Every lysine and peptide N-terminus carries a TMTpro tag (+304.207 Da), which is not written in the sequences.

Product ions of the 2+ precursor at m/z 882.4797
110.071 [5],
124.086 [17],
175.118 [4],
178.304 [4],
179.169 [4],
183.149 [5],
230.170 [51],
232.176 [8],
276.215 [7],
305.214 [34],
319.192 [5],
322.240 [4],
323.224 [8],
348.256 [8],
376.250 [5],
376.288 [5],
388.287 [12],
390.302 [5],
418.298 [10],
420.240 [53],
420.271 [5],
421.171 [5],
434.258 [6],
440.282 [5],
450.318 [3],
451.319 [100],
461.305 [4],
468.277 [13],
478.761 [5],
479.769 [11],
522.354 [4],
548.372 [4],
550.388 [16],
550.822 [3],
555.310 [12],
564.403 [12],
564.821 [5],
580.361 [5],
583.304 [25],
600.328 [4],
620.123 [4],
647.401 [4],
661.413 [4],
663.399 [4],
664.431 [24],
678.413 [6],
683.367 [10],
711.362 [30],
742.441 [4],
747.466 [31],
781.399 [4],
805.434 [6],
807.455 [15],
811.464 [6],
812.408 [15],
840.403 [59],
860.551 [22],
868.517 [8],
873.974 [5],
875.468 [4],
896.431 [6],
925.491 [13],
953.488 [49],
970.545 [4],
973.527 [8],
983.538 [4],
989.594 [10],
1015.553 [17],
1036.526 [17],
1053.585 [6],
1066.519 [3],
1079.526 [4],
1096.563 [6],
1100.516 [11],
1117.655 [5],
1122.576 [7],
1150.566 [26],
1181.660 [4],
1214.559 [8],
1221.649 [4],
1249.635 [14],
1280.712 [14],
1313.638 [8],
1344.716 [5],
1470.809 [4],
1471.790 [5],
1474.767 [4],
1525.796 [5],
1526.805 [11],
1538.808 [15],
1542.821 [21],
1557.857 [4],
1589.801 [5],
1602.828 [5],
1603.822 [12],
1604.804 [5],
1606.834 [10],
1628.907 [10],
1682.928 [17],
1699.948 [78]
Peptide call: DYQELM(ox)NVK
Probability: 99%
PTMs: oxidation on M6
Elemental formula: C65[13C]14H128N14[15N]4O24S
Precursor error: +1.6 ppm
Intensity explained: 52%
Protein match: Keratin, type II cytoskeletal 2 epidermal (KRT2, P35908)
Organism: Homo sapiens
Precursor neutral mass: 1762.945 Da
Order not fixed by the main ion series: none
Assigned peaks: 451.319: y1+, 840.403: b4+, 420.240: b1+, 953.488: b5+, 305.214: intact tag, 747.466: y4-CH4SO+, 711.362: b3+, 1150.566: b7-CH4SO+, 583.304: b2+, 664.431: y3+, 860.551: y5-CH4SO+, 1036.526: b6-CH4SO+, 550.388: y2+, 812.408: a4+, 1280.712: y8-CH4SO+, 1249.635: b8-CH4SO+, 925.491: a5+, 555.310: a2+, 1100.516: b6+, 683.367: a3+, 989.594: y6-CH4SO+, 1214.559: b7+, 1313.638: b8+, 811.464: y4+, 1053.585: y6+, 1117.655: y7-CH4SO+, 1344.716: y8+, 421.171: int(YQE), 647.401: y3-NH3+, 1181.660: y7+

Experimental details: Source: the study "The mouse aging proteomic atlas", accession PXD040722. In terms of species, the sample is from Mus musculus. Sample details: strain: C57BL/6J; genotype: wild type; mixed in run: ages 6, 15, 24 and 30 months. The digesting enzyme was trypsin. The instrument used was Orbitrap Fusion Lumos.